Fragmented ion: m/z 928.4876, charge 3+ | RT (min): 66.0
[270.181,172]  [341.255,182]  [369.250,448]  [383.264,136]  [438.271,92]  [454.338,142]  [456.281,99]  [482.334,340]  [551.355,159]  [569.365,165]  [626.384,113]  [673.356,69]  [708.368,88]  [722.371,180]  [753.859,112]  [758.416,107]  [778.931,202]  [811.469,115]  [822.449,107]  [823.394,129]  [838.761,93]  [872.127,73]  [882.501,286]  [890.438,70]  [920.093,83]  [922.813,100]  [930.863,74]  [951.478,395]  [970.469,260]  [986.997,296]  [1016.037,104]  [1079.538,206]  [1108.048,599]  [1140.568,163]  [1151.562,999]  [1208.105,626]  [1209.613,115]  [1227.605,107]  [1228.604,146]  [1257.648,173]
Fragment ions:
270.181: b3
341.255: a4
369.250: b4
454.338: a5
482.334: b5
551.355: b6-H2O
569.365: b6
626.384: b7
708.368: y5
778.931: b17++
811.469: b9
822.449: b18++
823.394: y6
838.761: y24+++
882.501: b10
922.813: prec-NH3+++
951.478: y17++
970.469: y7
986.997: y18++
1079.538: y20++
1108.048: y21++
1140.568: y9
1151.562: y22++
1208.105: y23++
1227.605: y10
1228.604: y10 isotope
1257.648: y24++
Sequence: IGVVLSGGQAPGGHNVISGLFDYLQER (probable, 90%)
Modified residues: none
Calculated monoisotopic mass: 2782.4402 Da
Precursor error: +0.3 ppm
Backbone bonds with an ion: 12 of 26
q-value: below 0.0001

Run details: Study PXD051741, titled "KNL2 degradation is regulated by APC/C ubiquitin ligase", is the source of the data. The sample was obtained from Arabidopsis thaliana. Proteolysis was carried out with trypsin. For these measurements the instrument was maXis.